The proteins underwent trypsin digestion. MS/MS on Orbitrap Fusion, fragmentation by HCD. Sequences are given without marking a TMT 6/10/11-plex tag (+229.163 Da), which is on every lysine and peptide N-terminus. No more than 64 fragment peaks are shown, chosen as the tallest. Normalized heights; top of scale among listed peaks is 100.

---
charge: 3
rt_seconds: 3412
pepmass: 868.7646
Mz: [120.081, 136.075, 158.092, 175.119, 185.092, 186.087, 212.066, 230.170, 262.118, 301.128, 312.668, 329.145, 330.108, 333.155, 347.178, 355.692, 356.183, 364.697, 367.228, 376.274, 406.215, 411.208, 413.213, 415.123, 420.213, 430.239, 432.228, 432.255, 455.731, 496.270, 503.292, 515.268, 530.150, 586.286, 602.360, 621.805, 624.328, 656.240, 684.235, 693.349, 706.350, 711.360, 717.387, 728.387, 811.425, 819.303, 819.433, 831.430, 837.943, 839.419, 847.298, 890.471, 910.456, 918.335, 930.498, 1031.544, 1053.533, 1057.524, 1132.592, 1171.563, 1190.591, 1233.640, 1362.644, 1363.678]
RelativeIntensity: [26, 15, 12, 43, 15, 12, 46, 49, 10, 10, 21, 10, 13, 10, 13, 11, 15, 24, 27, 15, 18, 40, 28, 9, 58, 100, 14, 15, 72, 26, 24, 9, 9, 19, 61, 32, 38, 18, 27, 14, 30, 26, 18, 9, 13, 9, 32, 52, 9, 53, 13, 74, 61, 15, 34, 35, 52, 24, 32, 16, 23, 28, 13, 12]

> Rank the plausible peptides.
HEQSQAFNAETTTVNDVAGSLR (0.99)

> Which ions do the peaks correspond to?
175.119	y1
432.255	y4
503.292	y5
602.360	y6
717.387	y7
831.430	y8
930.498	y9
1031.544	y10
1132.592	y11
1233.640	y12
367.228	b1
496.270	b2
624.328	b3
312.668	b3^2
711.360	b4
356.183	b4^2
839.419	b5
420.213	b5^2
910.456	b6
455.731	b6^2
1057.524	b7
1171.563	b8
586.286	b8^2
621.805	b9^2
158.092	y1-NH3
693.349	b4-H2O
347.178	b4-H2O^2
411.208	b5-H2O^2
811.425	a5
186.087	int NA
262.118	int FN
329.145	int VND
333.155	int AFN
120.081	F immonium
230.170	whole tag